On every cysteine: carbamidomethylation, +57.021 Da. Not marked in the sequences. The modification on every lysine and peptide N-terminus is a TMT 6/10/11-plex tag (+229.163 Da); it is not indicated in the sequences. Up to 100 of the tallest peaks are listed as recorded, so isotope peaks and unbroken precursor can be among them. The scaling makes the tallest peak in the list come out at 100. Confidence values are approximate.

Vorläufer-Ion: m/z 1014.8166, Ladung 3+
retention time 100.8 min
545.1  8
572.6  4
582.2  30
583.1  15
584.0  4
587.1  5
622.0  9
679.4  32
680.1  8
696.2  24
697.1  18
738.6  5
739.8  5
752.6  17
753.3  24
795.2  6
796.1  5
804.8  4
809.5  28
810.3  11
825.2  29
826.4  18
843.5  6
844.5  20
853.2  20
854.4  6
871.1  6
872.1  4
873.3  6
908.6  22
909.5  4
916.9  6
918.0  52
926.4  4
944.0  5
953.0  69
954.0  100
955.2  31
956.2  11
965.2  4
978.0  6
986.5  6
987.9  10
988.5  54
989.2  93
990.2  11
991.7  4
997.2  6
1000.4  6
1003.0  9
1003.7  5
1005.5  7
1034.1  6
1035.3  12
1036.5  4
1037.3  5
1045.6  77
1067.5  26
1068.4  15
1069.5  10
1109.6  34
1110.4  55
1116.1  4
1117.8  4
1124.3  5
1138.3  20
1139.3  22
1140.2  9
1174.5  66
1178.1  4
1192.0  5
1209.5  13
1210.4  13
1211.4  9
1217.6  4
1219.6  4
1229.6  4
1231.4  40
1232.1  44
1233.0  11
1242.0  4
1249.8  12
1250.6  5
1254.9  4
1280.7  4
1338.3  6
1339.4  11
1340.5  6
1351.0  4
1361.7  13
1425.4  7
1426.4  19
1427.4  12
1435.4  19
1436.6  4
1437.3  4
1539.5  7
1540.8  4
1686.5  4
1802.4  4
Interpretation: LSDYYYHADFLSEAALEENPYFR (99%)
Modified residues: only the fixed ones | Formula: C139[13C]4H197N30[15N]O43 | Monoisotopic mass: 3041.4286 Da | Bond coverage: 13 of 22
Fragment matches:
m/z 954.0: y7
m/z 953.0: b14²⁺
m/z 1174.5: b18²⁺
m/z 988.5: b15²⁺
m/z 1231.4: b19²⁺
m/z 1109.6: b17²⁺
m/z 679.4: b9²⁺
m/z 955.2: y7 M+1
m/z 582.2: y4
m/z 825.2: y6
m/z 809.5: b11²⁺
m/z 1067.5: y8
m/z 696.2: y5
m/z 853.2: b5-H2O or b12²⁺
m/z 1138.3: y9
m/z 752.6: b10²⁺
m/z 1068.4: y8 M+1
m/z 583.1: y4 M+1
m/z 1209.5: y10
m/z 1249.8: y20²⁺
m/z 1339.4: b9-H2O
m/z 622.0: b8²⁺
m/z 545.1: b3
m/z 1425.4: y12
m/z 1338.3: y11
m/z 1340.5: b9-H2O M+1

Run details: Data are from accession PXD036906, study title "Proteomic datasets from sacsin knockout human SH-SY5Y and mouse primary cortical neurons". The material is from Mus musculus. Digested with trypsin. Acquired with CID fragmentation. Fragment m/z values are accurate only to about 0.5.